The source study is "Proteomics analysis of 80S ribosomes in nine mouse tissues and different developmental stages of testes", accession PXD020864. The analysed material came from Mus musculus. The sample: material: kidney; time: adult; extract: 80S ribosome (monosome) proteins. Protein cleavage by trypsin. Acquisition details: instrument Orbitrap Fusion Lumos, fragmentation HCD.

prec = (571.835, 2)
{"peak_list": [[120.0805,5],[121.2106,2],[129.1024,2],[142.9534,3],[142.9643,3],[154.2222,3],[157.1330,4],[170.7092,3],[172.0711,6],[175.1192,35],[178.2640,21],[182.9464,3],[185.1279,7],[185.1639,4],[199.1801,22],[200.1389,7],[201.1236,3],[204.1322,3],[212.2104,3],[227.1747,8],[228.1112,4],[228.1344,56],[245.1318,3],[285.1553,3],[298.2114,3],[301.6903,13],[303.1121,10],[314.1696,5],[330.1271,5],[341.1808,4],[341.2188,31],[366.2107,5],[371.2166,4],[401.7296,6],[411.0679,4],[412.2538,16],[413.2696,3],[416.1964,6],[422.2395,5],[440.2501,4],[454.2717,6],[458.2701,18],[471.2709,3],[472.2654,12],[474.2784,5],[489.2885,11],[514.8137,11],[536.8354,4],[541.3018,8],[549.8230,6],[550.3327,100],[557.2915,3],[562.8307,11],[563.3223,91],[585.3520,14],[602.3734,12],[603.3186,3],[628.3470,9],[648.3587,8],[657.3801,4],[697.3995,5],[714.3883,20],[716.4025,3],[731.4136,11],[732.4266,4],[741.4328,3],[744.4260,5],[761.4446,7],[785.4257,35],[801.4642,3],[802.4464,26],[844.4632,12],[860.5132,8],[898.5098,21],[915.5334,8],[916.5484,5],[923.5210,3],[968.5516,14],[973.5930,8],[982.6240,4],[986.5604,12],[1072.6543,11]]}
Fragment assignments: 157.1330 [int LA-CO], 175.1192 [y1], 185.1279 [int LA], 199.1801 [int IL-CO], 200.1389 [a2], 227.1747 [int IL], 228.1344 [b2], 298.2114 [int ILA], 301.6903 [y5++], 314.1696 [int LAE], 341.2188 [b3], 366.2107 [y6++], 371.2166 [y3-NH3], 401.7296 [y7++], 412.2538 [b4], 458.2701 [y8++], 472.2654 [y4-NH3], 489.2885 [y4], 514.8137 [y9++], 541.3018 [b5], 562.8307 [precursor-H2O++], 563.3223 [precursor-NH3++], 585.3520 [y5-NH3], 602.3734 [y5], 714.3883 [y6-NH3], 731.4136 [y6], 785.4257 [y7-NH3], 802.4464 [y7], 898.5098 [y8-NH3], 915.5334 [y8], 968.5516 [b9]
Best candidate: [Carbamyl]-AILAELTGRR, probability 90%
Elemental formula: C48H87N17O15 | Calculated mass: 1141.6568 Da | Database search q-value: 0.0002 | Protein match: Pyruvate dehydrogenase E1 component subunit alpha, somatic form, mitochondrial (Pdha1, P35486)